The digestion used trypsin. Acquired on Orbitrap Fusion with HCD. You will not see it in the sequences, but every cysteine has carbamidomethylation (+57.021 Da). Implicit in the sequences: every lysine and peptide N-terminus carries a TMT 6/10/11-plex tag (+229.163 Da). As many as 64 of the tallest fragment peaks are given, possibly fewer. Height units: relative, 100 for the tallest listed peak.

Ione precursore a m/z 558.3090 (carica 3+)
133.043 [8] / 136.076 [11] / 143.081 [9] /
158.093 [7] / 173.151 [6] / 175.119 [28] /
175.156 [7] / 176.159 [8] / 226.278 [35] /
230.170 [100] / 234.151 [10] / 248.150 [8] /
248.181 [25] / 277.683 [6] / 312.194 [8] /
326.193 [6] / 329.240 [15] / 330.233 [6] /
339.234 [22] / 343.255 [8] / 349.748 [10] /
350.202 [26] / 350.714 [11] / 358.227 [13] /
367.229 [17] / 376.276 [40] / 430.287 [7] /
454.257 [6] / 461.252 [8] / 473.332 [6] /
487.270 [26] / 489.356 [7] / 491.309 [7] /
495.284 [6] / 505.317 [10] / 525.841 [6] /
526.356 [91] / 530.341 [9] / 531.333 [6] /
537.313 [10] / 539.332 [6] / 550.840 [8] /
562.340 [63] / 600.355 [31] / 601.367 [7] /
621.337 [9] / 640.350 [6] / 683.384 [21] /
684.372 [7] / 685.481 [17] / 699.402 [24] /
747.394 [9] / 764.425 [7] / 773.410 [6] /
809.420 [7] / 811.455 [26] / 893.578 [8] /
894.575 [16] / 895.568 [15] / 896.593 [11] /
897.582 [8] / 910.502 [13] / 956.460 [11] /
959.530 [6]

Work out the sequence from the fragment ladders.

The precursor at m/z 558.3090, charge 3+, has a neutral mass of 1671.905 Da.

From a start of water plus a proton (19.018), the y ions read from the C-terminal end:
y1 376.276: +357.258 = K(+229.16)
y2 505.317: +129.041 = E
y3 562.340: +57.023 = G
y4 699.402: +137.062 = H
Intact peptide (MH+) less the final y ion: 973.51 = a gap, not read here

Beginning at a proton (1.007), read the b ions from the N-terminus:
b1 358.227: +357.220 = Q with the terminal +229.16
b2 487.270: +129.043 = E
b3 600.355: +113.085 = L/I
b4 747.394: +147.039 = M(+15.99)

Across the two ladders, b 747.394 to the complement of y 699.402: 227.12 = a mass that would fit A + R, or L/I + N, or Q + V

Reading, N- to C-terminus: QELM[Oxidation][227.12 Da]HGEK (unresolved stretches are given as masses). L stands for leucine or isoleucine, which have the same mass.

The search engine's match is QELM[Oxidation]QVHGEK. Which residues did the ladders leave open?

227.12 Da is QV, whose residues add up to 227.127.
Its calculated mass is 1671.902 Da, and the precursor gives 1671.905.

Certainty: 99%
Peaks accounted for: 230.170 -> tag ion, 562.340 -> y3+, 376.276 -> y1+, 600.355 -> b3+, 487.270 -> b2+, 350.202 -> y4++, 811.455 -> b5-CH4SO+, 699.402 -> y4+, 358.227 -> b1+, 505.317 -> y2+, 747.394 -> b4+, 330.233 -> a1+